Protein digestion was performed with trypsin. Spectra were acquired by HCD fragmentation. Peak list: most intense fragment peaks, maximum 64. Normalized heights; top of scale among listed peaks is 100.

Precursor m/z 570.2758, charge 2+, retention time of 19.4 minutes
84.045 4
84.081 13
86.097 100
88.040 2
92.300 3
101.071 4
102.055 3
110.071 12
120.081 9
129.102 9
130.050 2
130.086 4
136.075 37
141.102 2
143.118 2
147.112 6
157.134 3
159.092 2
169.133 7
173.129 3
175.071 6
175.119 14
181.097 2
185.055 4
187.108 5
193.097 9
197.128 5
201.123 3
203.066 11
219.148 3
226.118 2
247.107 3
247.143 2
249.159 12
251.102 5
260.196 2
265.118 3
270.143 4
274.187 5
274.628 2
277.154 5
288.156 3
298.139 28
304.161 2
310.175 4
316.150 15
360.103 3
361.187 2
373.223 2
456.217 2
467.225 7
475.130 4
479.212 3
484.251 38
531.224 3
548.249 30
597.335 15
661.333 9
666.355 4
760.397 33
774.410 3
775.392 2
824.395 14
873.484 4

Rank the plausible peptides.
{"DSIYIPM(ox)ER": 0.99}

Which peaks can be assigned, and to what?
y1 at 175.119, y2 at 304.161, y4 at 548.249, y4++ at 274.628, y5 at 661.333, y6 at 824.395, b2 at 203.066, b3 at 316.150, b4 at 479.212, y4-CH4SO at 484.251, y4-NH3 at 531.224, y5-CH4SO at 597.335, y6-CH4SO at 760.397, y7-CH4SO at 873.484, b2-H2O at 185.055, b3-H2O at 298.139, a1 at 88.040, a2 at 175.071, a3 at 288.156, internal-SI-CO at 173.129, internal-SI at 201.123, internal-IY-CO at 249.159, internal-IY at 277.154, immonium E-H2O at 84.045, immonium L/I at 86.097, immonium E at 102.055, immonium Y at 136.075

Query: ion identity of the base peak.
m/z 86.097 is identified as immonium L/I, representing the immonium ion of leucine or isoleucine.

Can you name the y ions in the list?
y1, y2, y4, y5 and y6.